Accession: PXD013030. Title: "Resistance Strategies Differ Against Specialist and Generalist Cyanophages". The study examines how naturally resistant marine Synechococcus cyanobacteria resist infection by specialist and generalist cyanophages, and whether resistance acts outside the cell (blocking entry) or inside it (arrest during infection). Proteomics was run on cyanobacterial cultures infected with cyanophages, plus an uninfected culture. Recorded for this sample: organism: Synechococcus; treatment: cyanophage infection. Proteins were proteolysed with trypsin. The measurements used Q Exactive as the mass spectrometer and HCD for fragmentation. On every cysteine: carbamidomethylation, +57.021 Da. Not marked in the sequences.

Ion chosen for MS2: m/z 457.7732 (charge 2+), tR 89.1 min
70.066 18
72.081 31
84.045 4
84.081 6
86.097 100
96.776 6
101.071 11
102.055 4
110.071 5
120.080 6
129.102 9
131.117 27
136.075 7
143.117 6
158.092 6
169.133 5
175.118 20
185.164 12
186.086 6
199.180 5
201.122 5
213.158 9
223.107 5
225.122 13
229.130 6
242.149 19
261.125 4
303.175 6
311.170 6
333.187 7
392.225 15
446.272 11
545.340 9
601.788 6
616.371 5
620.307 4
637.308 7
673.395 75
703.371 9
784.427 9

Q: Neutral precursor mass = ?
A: Subtract 1.00728 from the m/z and multiply the result by 2: 913.532 Da.

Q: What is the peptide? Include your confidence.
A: LQGAVLSAR [99%]

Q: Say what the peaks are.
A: 72.081 is immonium V, 84.045 is immonium Q-NH3, 86.097 is immonium L/I, 101.071 is immonium Q, 158.092 is y1-NH3+, 175.118 is y1+, 185.164 is int VL-CO, 186.086 is int QG, 201.122 is int LS, 213.158 is int VL, 225.122 is b2-NH3+, 229.130 is y2-NH3+, 242.149 is b2+, 333.187 is y3+, 392.225 is y8-H2O++, 446.272 is y4+, 545.340 is y5+, 616.371 is y6+, 673.395 is y7+, 784.427 is y8-NH3+

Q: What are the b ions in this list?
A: b2.

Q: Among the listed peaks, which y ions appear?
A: y1, y3, y4, y5, y6 and y7.